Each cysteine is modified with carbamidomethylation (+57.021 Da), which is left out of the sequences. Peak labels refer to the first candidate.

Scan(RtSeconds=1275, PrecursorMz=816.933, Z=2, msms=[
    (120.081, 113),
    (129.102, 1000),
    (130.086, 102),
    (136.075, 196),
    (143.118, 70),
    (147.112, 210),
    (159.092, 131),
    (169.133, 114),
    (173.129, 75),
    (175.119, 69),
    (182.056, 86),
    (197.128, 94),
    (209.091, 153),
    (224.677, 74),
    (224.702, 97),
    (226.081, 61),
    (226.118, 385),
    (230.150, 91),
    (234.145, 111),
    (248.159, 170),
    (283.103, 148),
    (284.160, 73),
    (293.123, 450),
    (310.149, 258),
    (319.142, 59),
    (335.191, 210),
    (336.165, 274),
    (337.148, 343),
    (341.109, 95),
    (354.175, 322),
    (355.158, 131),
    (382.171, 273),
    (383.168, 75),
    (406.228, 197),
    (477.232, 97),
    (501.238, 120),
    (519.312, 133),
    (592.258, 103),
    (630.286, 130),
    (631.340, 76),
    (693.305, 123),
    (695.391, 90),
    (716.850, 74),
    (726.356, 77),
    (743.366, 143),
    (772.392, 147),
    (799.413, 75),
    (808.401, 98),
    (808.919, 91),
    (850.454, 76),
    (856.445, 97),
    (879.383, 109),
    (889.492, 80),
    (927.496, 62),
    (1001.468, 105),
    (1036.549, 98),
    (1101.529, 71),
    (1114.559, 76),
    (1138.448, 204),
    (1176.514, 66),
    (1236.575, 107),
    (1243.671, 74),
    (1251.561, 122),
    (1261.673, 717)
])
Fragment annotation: 147.11 is y1; 248.16 is y2; 335.19 is y3; 406.23 is y4; 519.31 is y5; 889.49 is y8; 1261.67 is y11; 631.34 is y11++; 695.39 is y12++; 1001.47 is b8; 501.24 is b8++; 1114.56 is b9; 129.10 is y1-H2O; 130.09 is y1-NH3; 230.15 is y2-H2O; 1243.67 is y11-H2O; 226.08 is b2-H2O; 354.18 is b3-H2O; 355.16 is b3-NH3; 726.36 is b6-H2O; 630.29 is int. PQFQE; 743.37 is int. PQFQEI; 120.08 is immonium F
Ranked matches:
#1 (+27.99)-TNKPQFQEIIASTK	high, 85%
#2 anything else	very low, 15%
Mods: formylation on the N-terminus; Molecular formula: C72H117N19O24; Explained intensity: 45%; Backbone bonds with an ion: 9 of 13; Species: Arabidopsis thaliana

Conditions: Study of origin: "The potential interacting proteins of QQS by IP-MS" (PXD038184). Origin (species): Arabidopsis thaliana. Sample details: material: anthers; time: flower stage 12-15; extract: immunoprecipitate. For digestion, trypsin was used. Acquisition: HCD on LTQ.